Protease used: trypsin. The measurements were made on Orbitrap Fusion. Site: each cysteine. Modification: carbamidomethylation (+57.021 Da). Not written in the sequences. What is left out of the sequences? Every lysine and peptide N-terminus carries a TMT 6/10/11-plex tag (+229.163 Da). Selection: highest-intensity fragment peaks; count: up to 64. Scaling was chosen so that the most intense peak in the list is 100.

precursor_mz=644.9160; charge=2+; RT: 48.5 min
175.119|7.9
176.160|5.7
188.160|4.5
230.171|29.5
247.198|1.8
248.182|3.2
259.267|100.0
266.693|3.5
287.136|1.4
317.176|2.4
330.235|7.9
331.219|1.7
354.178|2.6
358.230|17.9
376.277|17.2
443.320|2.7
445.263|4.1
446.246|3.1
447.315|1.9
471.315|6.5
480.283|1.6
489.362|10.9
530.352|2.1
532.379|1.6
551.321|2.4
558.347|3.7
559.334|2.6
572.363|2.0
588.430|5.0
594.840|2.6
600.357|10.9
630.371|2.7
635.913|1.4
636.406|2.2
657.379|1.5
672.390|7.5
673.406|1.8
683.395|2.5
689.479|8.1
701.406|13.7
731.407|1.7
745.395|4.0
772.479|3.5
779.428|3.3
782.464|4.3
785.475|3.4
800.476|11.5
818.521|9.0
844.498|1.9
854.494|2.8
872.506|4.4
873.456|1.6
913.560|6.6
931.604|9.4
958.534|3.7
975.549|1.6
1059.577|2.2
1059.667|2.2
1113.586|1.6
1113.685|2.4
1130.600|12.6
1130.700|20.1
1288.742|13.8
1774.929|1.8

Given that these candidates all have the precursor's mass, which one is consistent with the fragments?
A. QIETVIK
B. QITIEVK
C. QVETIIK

Answer: A
b and y ions matched to peaks: 12 for A, 7 for B and 6 for C.

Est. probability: 99%
Identified fragments: 376.277 y1; 489.362 y2; 588.430 y3; 689.479 y4; 818.521 y5; 931.604 y6; 358.230 b1; 471.315 b2; 600.357 b3; 701.406 b4; 800.476 b5; 913.560 b6; 683.395 b4-H2O; 782.464 b5-H2O; 330.235 a1; 443.320 a2; 572.363 a3; 673.406 a4; 772.479 a5; 635.913 precursor-H2O 2+; 636.406 precursor-NH3 2+; 230.171 whole tag